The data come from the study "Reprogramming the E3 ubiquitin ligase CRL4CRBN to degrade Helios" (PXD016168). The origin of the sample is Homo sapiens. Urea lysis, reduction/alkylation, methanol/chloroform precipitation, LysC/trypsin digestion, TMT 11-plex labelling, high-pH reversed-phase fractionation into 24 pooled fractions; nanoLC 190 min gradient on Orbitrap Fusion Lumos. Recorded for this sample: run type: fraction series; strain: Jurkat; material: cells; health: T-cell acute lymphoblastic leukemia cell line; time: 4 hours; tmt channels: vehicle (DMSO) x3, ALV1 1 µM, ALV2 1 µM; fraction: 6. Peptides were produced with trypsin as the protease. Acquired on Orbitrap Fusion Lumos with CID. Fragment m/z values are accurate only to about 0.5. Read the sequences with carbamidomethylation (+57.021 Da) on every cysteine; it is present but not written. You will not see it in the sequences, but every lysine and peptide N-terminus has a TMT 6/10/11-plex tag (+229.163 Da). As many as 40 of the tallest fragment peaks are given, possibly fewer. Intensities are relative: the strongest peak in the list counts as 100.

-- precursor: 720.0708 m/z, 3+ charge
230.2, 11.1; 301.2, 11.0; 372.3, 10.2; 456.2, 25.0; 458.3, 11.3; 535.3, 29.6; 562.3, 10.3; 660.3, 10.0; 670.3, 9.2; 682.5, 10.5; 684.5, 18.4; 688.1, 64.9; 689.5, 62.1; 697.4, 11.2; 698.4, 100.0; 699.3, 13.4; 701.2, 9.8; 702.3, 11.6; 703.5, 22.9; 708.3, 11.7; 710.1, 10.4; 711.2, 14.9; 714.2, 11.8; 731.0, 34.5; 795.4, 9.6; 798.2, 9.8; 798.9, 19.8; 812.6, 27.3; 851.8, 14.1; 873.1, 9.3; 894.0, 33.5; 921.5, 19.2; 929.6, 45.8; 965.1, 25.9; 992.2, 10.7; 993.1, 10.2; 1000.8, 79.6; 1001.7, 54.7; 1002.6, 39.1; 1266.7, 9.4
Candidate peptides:
1. AAYYPPSQIAQLR(me)PSPR, 80%
2. another sequence or form, 20%
Neutral mass: 2157.191 Da
Assignments:
301.2: b1
372.3: b2
456.2: y4
535.3: b3
670.3: a4
682.5: y12++
698.4: b4
699.3: b4 13C
714.2: prec-H2O+++
731.0: y13++
795.4: b5
812.6: y14++
894.0: y15++
929.6: y16++
1266.7: y11